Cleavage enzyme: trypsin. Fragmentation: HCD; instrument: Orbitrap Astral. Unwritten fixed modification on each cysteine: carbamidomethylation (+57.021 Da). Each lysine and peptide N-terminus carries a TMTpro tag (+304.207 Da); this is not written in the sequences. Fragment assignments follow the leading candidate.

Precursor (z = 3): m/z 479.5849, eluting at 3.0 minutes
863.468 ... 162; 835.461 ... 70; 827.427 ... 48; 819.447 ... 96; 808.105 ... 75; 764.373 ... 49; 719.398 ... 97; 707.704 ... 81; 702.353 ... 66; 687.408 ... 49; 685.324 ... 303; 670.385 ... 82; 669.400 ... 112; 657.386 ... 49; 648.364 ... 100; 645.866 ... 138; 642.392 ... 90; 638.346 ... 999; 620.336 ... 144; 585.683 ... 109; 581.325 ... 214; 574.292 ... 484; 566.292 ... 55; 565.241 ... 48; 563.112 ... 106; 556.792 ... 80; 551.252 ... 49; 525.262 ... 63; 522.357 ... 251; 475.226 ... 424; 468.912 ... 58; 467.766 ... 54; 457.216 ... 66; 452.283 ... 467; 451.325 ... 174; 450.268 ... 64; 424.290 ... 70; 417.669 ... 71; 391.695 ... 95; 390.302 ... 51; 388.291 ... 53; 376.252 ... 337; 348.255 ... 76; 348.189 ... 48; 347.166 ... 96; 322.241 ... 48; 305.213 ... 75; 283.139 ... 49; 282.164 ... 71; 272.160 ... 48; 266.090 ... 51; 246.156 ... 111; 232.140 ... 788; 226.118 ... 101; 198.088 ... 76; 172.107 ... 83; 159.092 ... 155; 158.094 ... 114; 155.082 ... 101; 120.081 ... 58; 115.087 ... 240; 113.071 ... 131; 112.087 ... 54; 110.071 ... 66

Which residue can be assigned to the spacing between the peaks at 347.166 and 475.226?
Spacing 128.060 -> glutamine (Q), residue mass 128.059.

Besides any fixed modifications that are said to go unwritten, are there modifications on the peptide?
No reportable modification.

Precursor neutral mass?
1435.733 Da, found by subtracting 1.00728 from the m/z and multiplying the difference by 3.

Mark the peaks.
R-NH3 immonium (112.087) | F immonium (120.081) | int. GP (155.082) | y1-NH3 (158.094) | int. PQ (226.118) | y2 (232.140) | int. GPQ (283.139) | tag ion (305.213) | y3 (347.166) | y7-NH3^2 (391.695) | a1 (424.290) | b1 (452.283) | y4-H2O (457.216) | y4 (475.226) | y5 (574.292) | b2 (581.325) | b3-H2O (620.336) | b3 (638.346) | y6-NH3 (685.324) | y6 (702.353)

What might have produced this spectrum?
FEGPQVQDGR (99%)

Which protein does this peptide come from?
Galactosylgalactosylxylosylprotein 3-beta-glucuronosyltransferase 3 (B3GAT3, O94766), residues 226 to 235.

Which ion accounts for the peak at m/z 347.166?
Peak m/z 347.166 -> y3: the last 3 residues (DGR), charge 1+.